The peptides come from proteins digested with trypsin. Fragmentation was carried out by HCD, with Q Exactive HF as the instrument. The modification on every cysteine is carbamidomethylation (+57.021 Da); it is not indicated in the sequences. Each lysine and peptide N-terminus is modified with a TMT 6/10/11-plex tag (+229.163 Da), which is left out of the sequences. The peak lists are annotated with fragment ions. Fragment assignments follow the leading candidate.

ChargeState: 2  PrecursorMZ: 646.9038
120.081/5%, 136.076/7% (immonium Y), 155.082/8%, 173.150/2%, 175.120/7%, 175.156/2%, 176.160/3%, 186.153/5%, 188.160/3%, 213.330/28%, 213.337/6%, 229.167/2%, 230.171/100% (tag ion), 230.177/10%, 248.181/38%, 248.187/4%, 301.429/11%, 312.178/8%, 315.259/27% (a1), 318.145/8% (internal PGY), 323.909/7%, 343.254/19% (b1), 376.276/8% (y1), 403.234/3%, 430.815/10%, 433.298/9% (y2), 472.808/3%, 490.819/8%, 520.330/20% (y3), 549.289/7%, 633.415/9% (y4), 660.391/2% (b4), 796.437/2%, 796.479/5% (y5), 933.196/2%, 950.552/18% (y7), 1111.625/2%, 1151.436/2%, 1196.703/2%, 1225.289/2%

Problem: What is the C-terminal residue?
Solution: Lysine, symbol K.

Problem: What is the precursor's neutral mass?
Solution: 1291.793 Da; that is (m/z − 1.00728) times 2.

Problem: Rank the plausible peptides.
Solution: LPGYLSGK (secure, 99%)

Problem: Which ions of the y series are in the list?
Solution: y1, y2, y3, y4, y5 and y7.

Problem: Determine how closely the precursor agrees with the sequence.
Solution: Taking 646.9026 as the calculated m/z, the error equals +1.9 ppm.